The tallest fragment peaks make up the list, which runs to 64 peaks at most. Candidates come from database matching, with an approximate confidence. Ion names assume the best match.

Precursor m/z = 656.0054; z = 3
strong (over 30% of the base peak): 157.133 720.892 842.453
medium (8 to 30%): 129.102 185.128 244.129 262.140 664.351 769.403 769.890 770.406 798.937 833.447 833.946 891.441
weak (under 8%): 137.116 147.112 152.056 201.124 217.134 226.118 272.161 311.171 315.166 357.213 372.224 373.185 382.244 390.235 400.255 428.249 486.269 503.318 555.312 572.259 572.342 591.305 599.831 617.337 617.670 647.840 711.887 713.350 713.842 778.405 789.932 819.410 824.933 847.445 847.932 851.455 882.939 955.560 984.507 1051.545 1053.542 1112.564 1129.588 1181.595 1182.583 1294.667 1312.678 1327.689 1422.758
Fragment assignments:
147.112	y1+ +K
262.140	y2+ +D
390.235	y3+ +K
503.318	y4+ +L
1053.542	y8+
819.410	y13++
847.932	y14++ +G
891.441	y15++ +S
185.128	b2+ +AL
272.161	b3+ +S
428.249	b5+ +GV
129.102	y1-H2O+
244.129	y2-H2O+
372.224	y3-H2O+
572.342	y5-H3PO4+
955.560	y8-H3PO4+
599.831	y10-H3PO4++
1327.689	y11-H3PO4+
664.351	y11-H3PO4++
720.892	y12-H3PO4++
798.937	y14-H3PO4++
842.453	y15-H3PO4++
311.171	b4-H2O+
1051.545	b10-H2O+
157.133	a2+
400.255	a5+
201.124	int LS
357.213	int LKD
Matches:
* ALSGVLEQDRVQS(ph)LKDK	99%
Calculated monoisotopic mass: 1964.9932 Da
Precursor mass error: +0.6 ppm
Backbone bonds with an ion: 9 of 16
Protein: HBS1-like protein (HBS1L, Q9Y450)
Location: 115-131
Observed mass: 1964.994 Da

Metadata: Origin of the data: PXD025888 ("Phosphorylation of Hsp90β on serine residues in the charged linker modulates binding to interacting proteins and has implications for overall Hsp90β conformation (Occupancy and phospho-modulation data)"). organism=Homo sapiens. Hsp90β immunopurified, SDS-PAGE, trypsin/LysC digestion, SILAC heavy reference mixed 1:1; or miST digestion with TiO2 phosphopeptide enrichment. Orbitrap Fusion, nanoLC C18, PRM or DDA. What were the spectra measured on? Orbitrap Fusion.